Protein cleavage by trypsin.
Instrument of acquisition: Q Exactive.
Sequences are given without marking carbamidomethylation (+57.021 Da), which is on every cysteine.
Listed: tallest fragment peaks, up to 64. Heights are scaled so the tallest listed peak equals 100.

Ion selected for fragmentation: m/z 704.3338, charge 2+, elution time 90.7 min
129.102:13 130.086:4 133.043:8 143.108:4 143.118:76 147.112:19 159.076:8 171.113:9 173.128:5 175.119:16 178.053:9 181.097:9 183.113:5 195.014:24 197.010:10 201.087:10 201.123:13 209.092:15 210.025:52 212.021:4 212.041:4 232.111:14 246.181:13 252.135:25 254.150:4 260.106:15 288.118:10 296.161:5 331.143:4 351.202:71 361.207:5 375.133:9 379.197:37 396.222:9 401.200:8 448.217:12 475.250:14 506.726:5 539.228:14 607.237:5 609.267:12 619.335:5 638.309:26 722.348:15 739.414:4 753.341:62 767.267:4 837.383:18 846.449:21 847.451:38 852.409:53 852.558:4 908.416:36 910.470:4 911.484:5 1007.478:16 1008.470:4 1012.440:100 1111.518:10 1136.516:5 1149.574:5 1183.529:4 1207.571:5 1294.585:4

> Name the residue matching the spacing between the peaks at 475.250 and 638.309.
The peaks are 163.059 apart, matching tyrosine (Y) with residue mass 163.063.

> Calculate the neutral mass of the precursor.
Using (m/z − 1.00728) × 2, the mass is 1406.653 Da.

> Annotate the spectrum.
- y(1)+, 147.112
- y(2)+, 246.181
- y(3)+, 361.207
- y(4)+, 475.250
- y(5)+, 638.309
- y(6)+, 753.341
- y(7)+, 852.409
- y(8)+, 1012.440
- y(8)++, 506.726
- b(4)+, 396.222
- y(1)-H2O+, 129.102
- y(1)-NH3+, 130.086
- b(2)-NH3+, 209.092
- b(4)-NH3+, 379.197
- b(5)-NH3+, 539.228
- AVC internal, 331.143
- CVD internal, 375.133
- imm C(cam), 133.043

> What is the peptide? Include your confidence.
1. QPAVCVDYNDVK | secure

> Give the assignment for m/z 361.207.
m/z 361.207, ion y(3)+, the last 3 residues (DVK), charge 1+.